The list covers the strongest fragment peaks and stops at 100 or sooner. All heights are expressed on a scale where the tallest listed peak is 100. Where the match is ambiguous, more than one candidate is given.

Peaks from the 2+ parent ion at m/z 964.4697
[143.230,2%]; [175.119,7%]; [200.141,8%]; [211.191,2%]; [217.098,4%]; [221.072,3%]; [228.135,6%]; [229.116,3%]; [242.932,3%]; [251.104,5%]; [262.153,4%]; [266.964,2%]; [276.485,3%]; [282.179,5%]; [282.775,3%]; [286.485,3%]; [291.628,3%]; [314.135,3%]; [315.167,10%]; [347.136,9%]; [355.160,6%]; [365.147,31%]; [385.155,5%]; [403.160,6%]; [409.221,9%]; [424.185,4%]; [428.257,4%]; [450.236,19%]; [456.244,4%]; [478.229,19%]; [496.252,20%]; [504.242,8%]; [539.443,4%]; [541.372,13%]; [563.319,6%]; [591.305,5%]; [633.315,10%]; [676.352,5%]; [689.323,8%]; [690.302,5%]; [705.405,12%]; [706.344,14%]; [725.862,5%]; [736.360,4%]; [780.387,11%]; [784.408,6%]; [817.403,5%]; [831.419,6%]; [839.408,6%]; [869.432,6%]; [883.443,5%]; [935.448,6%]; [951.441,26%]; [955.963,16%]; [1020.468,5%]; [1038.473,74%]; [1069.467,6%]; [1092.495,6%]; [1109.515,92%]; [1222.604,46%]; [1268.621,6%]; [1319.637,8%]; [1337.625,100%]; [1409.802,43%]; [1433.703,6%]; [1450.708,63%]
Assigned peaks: y1 at 175.119; y2 at 262.153; y3 at 409.221; y4 at 496.252; y5 at 633.315; y6 at 780.387; y8 at 951.441; y9 at 1038.473; y10 at 1109.515; y11 at 1222.604; y12 at 1337.625; y13 at 1450.708; y13 2+ at 725.862; y15 2+ at 839.408; b2 at 251.104; b3 at 365.147; b4 at 478.229; b5 at 591.305; b6 at 706.344; y9-H2O at 1020.468; y10-NH3 at 1092.495; y12-H2O at 1319.637; y13-NH3 at 1433.703; b3-H2O at 347.136; b6-NH3 at 689.323; a4 at 450.236; a5 at 563.319; p-NH3 2+ at 955.963; int. NL-CO at 200.141; int. NL at 228.135; int. SNL at 315.167; int. NLLD at 456.244
Candidate: YSNLLDLASGNFHSFSR
Reliability: 99%
Modified residues: none
Chemical formula: C86H126N24O27
Backbone bonds with an ion: 14 of 16
Neutral mass: 1926.925 Da
Specificity: one end was not made by the enzyme

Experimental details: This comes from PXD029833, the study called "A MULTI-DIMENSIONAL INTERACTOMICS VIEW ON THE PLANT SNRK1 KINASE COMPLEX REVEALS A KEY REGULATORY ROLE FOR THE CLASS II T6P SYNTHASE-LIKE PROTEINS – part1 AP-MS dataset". Species: Arabidopsis thaliana. The proteins underwent trypsin digestion.